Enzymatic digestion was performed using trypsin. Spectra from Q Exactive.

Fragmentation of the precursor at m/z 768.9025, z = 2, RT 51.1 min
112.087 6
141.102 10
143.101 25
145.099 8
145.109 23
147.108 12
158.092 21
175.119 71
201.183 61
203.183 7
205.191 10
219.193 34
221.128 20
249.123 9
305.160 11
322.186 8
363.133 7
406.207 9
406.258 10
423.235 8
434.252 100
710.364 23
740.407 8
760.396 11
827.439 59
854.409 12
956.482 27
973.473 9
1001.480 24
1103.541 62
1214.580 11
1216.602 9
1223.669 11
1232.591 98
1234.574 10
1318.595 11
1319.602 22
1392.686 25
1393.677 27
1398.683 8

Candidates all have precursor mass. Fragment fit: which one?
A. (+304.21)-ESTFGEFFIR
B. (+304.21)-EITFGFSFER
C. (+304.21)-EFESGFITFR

C, that is, (+304.21)-EFESGFITFR.

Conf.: high
Interpreted peaks: imm(R-17) = 112.09, y1-17 = 158.09, y1 = 175.12, TF-28 internal = 221.13, TF internal = 249.12, y2-17 = 305.16, y2 = 322.19, y3-17 = 406.21, a1 = 406.26, y3 = 423.24, b1 = 434.25, b3 = 710.36, y6 = 740.41, parent-17^2 = 760.40, y7 = 827.44, b5 = 854.41, y8 = 956.48, b6 = 1001.48, y9 = 1103.54